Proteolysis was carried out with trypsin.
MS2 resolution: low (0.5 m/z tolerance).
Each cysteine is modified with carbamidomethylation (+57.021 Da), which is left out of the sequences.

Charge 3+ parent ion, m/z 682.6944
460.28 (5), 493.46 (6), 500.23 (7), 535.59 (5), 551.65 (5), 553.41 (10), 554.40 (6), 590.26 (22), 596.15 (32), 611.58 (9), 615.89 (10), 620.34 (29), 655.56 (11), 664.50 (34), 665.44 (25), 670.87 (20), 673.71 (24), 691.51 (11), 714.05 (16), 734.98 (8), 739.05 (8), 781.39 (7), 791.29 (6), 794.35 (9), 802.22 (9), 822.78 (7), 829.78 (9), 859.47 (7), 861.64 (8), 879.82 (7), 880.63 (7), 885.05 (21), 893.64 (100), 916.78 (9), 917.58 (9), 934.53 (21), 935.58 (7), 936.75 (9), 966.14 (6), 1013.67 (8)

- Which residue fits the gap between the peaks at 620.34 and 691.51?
  Subtraction gives 71.17, which matches the residue mass of alanine (A) (71.04).

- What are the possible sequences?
  1. FLPDKAIDLVDQACATIR [very strong]

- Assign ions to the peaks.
    460.28 y4+
  620.34 y5+
  691.51 y6+
  934.53 y8+
  893.64 y16++
  596.15 y16+++
  1013.67 b9+
  714.05 b13++
  794.35 b14++
  829.78 b15++
  936.75 b17++
  935.58 y8+ isotope

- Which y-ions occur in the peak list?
  y4, y5, y6, y8 and y16.

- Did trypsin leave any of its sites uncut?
  Cleavage did not occur after K5; the total is 1.